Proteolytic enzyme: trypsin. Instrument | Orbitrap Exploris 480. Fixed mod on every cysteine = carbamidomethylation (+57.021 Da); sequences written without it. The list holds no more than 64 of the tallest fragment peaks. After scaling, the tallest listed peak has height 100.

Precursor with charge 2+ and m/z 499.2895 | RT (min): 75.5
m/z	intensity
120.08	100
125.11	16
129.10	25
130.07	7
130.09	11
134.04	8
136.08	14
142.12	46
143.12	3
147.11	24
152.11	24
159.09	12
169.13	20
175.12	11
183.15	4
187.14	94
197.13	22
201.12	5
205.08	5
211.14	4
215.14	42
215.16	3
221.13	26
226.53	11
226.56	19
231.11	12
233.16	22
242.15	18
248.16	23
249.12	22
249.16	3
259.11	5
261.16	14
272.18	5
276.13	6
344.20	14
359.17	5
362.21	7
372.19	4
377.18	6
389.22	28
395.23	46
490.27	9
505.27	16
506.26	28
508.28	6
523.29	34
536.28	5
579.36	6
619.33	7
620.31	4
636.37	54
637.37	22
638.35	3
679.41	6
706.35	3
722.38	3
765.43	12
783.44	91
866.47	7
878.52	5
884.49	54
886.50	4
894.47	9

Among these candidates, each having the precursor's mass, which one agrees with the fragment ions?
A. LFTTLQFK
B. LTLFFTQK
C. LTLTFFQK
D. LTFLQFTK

LTFLQFTK, candidate D. Matched b and y ions per candidate: 5 for A, 5 for B, 4 for C and 9 for D.

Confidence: near certain
What each peak is:
120.08 imm F
129.10 y(1)-H2O
130.09 y(1)-NH3
147.11 y(1)
187.14 a(2)
197.13 b(2)-H2O
215.14 b(2)
221.13 int TF-CO
231.11 int TF-H2O
233.16 int FL-CO
242.15 int LQ
248.16 y(2)
249.12 int TF
261.16 int FL
276.13 int QF
344.20 b(3)-H2O
359.17 int QFT-H2O
362.21 b(3)
377.18 int QFT
389.22 int FLQ
395.23 y(3)
490.27 int TFLQ
505.27 y(4)-H2O
506.26 y(4)-NH3
523.29 y(4)
536.28 int FLQF
636.37 y(5)
765.43 y(6)-H2O
783.44 y(6)
866.47 y(7)-H2O
884.49 y(7)